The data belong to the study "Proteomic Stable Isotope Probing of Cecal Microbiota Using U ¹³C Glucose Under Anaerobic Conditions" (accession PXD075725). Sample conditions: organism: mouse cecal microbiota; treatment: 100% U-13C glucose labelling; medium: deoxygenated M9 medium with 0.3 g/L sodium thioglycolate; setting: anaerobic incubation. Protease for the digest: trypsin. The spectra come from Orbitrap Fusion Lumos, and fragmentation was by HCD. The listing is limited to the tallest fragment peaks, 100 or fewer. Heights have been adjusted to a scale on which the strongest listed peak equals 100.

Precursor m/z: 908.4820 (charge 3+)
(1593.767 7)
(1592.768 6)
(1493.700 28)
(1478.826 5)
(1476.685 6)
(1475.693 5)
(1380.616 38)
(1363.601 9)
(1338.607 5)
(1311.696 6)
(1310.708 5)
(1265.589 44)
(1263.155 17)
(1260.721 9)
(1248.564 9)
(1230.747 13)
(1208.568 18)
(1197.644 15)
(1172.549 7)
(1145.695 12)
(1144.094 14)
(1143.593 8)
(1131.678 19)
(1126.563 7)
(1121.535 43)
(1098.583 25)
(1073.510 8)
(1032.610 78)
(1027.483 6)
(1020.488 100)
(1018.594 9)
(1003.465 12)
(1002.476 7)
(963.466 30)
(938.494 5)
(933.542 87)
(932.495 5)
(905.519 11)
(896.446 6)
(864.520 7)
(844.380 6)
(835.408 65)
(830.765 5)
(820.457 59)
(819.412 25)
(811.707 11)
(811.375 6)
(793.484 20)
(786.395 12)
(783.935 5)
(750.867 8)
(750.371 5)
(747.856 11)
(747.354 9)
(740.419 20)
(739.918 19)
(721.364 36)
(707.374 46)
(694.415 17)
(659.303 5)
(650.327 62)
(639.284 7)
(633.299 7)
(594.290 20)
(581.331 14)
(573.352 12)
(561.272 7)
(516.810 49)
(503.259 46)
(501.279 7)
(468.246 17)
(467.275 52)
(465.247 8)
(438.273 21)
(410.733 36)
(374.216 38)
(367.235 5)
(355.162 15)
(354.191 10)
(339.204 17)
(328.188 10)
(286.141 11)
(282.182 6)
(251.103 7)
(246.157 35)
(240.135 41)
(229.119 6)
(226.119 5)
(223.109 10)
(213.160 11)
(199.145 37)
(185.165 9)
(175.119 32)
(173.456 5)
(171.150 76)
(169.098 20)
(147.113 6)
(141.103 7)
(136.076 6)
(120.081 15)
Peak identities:
175.119  y1 +R
246.157  y2 +A
374.216  y3 +Q
503.259  y4 +E
650.327  y5 +F
721.364  y6 +A
835.408  y7 +N
963.466  y8 +Q
1020.488  y9 +G
1121.535  y10 +T
561.272  y10^2
1208.568  y11 +S
1265.589  y12 +G
633.299  y12^2
1380.616  y13 +D
1493.700  y14 +L
747.354  y14^2
1592.768  y15 +V
1143.593  y21^2
1263.155  y24^2 +PAA
199.145  b2 +VV
367.235  b4 +PA
438.273  b5 +A
905.519  b9
1018.594  b10 +L
1131.678  b11 +L
1230.747  b12 +V
1002.476  y9-H2O
1003.465  y9-NH3
1248.564  y12-NH3
1363.601  y13-NH3
1475.693  y14-H2O
1476.685  y14-NH3
171.150  a2
141.103  internal PA-CO
169.098  internal PA
185.165  internal LV-CO
213.160  internal LV
226.119  internal PQ
229.119  internal LD
240.135  internal PAA
286.141  internal LDG
328.188  internal VLD
339.204  internal VPAA
355.162  internal PQE
465.247  internal PAAPQ
468.246  internal PQEI
581.331  internal PQEIL
594.290  internal PAAPQE
694.415  internal PQEILL
120.081  immonium F
747.856  y14^2+i
1144.094  y21^2+i
1593.767  y15+i
Proposed sequence: VVPAAPQEILLVLDGSTGQNAFEQAR (0.99)
Mods: none
Calculated monoisotopic mass: 2722.4290 Da
Mass error: -1.8 ppm
Bonds covered: 20 of 25
Precursor neutral mass: 2722.424 Da